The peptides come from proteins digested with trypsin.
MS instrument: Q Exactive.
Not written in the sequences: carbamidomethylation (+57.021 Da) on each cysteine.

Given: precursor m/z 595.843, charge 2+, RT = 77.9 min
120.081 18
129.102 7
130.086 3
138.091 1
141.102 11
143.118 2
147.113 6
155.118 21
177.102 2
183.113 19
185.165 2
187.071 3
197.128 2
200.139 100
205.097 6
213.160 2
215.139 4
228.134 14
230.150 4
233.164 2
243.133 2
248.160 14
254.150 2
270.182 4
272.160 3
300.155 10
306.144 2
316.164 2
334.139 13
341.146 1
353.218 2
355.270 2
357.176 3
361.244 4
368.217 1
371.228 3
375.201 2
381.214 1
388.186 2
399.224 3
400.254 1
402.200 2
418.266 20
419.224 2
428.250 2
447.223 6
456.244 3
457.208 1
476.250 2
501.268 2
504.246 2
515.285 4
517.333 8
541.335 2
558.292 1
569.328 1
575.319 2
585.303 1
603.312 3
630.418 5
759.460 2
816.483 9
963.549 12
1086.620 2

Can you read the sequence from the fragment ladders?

The precursor ion (m/z 595.843, charge 2+) has a neutral mass of 1189.671 Da.

y ions, from the C-terminus, starting at water plus a proton (19.018):
y1 147.113: +128.095 = K
y2 248.160: +101.047 = T
y3 361.244: +113.084 = L/I
y4 418.266: +57.022 = G
y5 517.333: +99.067 = V
y6 630.418: +113.085 = L/I
y7 759.460: +129.042 = E
y8 816.483: +57.023 = G
y9 963.549: +147.066 = F
From the last y ion up to MH+: 227.13 = a gap that could be A + R, or L/I + N, or Q + V

b series, reading in from the N-terminus, initial value a proton (1.007):
b2 228.134: +227.127 = a gap that could be A + R, or L/I + N, or Q + V
b3 375.201: +147.067 = F

Sequence with mass gaps: [gap 227.127]FGELVGLTK. Any L could be I.

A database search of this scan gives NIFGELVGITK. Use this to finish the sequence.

NI weighs 227.127, for the gap of 227.127.
Total: 1189.671 Da calculated, 1189.671 Da from the precursor.

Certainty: 0.99
Assignments: 120.081 [imm F] | 129.102 [y1-H2O] | 130.086 [y1-NH3] | 147.113 [y1] | 177.102 [int(FG-CO)] | 185.165 [int(LV-CO)] | 187.071 [int(GE)] | 197.128 [int(IT-H2O)] | 200.139 [a2] | 205.097 [int(FG)] | 213.160 [int(LV)] | 215.139 [int(IT)] | 228.134 [b2] | 230.150 [y2-H2O] | 243.133 [int(EL)] | 248.160 [y2] | 254.150 [int(GIT-H2O)] | 270.182 [int(LVG)] | 272.160 [int(GIT)] | 300.155 [int(GEL)] | 334.139 [int(FGE)] | 361.244 [y3] | 371.228 [y7-H2O++] | 375.201 [b3] | 399.224 [int(GELV)] | 400.254 [y4-H2O] | 418.266 [y4] | 447.223 [int(IFGE)] | 517.333 [y5] | 630.418 [y6] | 759.460 [y7] | 816.483 [y8] | 963.549 [y9]